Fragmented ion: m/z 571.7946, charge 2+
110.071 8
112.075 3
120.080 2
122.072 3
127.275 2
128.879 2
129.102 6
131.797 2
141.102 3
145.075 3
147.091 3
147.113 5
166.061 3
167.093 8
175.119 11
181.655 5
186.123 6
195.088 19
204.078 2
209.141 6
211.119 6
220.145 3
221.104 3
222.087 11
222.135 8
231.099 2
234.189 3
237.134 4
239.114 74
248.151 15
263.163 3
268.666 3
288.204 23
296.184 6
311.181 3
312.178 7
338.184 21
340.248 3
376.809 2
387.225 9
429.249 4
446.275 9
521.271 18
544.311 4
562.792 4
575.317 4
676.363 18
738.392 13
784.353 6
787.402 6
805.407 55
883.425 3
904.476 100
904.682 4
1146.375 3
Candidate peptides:
1. THVETETGIR, probability 99%
Error: +1.7 ppm
Matched intensity: 67%
Cleavages seen: 8 of 9
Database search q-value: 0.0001
Observed mass: 1141.575 Da
Fragment assignments: 110.071 is imm. H; 175.119 is y1; 209.141 is internal HV-CO; 211.119 is a2; 221.104 is b2-H2O; 231.099 is internal ET; 237.134 is internal HV; 239.114 is b2; 288.204 is y2; 338.184 is b3; 429.249 is y4-NH3; 446.275 is y4; 521.271 is y9^2+; 562.792 is p-H2O^2+; 575.317 is y5; 676.363 is y6; 787.402 is y7-H2O; 805.407 is y7; 904.476 is y8

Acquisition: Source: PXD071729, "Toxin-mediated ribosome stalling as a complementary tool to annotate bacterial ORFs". The sample was obtained from Mycobacterium tuberculosis H37Rv. The enzyme used for digestion was trypsin. The measurements were made on Orbitrap Eclipse.